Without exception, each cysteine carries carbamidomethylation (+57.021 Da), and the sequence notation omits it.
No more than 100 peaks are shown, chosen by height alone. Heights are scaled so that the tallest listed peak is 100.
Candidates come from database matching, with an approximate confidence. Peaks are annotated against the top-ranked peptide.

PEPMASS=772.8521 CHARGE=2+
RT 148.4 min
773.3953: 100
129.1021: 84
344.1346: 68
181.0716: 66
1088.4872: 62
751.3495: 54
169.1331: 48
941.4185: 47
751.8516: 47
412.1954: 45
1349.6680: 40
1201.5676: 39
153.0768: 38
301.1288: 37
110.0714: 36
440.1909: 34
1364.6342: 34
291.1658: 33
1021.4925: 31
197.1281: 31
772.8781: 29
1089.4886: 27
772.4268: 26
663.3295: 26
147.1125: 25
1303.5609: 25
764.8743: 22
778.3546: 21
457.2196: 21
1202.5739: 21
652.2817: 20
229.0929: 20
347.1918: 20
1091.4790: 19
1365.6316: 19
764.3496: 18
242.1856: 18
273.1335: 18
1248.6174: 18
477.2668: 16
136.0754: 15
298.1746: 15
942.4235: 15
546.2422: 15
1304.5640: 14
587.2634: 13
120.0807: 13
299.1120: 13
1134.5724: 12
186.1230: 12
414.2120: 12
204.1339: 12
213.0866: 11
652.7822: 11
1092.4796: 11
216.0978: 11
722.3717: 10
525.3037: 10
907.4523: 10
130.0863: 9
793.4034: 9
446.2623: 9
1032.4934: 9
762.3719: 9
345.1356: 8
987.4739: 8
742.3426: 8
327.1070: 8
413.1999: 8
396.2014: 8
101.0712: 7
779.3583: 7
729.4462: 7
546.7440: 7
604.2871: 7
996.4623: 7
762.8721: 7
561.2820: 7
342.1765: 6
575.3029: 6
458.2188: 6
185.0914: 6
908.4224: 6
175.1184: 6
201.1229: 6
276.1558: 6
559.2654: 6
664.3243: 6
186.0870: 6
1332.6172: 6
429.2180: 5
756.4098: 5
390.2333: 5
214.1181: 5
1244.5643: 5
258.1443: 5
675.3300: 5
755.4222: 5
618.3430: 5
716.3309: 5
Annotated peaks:
- 110.0714: immonium H
- 120.0807: immonium F
- 129.1021: y(1)-H2O
- 130.0863: y(1)-NH3
- 136.0754: immonium Y
- 147.1125: y(1)
- 153.0768: a(1)
- 181.0716: b(1)
- 186.1230: y(2)-H2O
- 204.1339: y(2)
- 291.1658: y(3)
- 344.1346: b(2)
- 345.1356: b(2) isotope
- 390.2333: y(4)
- 457.2196: b(3)
- 458.2188: b(3) isotope
- 477.2668: y(5)
- 604.2871: b(4)
- 663.3295: y(7)
- 778.3546: y(8)
- 779.3583: y(8) isotope
- 941.4185: y(9)
- 942.4235: y(9) isotope
- 1088.4872: y(10)
- 1089.4886: y(10) isotope
- 1201.5676: y(11)
- 1202.5739: y(11) isotope
- 1364.6342: y(12)
- 1365.6316: y(12) isotope
Likeliest peptide: [+43.0058]-HYLFYDGESVSGK
ID confidence: high
Molecular formula: C70H97N17O23
Error: -3.0 ppm
Backbone bonds with an ion: 11 of 12
From protein: Vacuolar protein sorting-associated protein 26A (VPS26A, O75436)
Neutral mass: 1543.690 Da
Probable second peptide in the scan: PVTNLNNAFEVAEK, 2+, precursor 773.40. Ions: b(2) 197.1281, y(2) 276.1558, b(3) 298.1746, y(3) 347.1918, y(4) 446.2623, b(5) 525.3037, y(5) 575.3029, y(6) 722.3717, y(7) 793.4034, y(8) 907.4523, y(9) 1021.4925, y(10) 1134.5724, y(11) 1248.6174, y(12) 1349.6680

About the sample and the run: Origin (species): Homo sapiens. The sample: material: cell line; strain: 59M. Protease used: trypsin. Note that fragmentation was by HCD.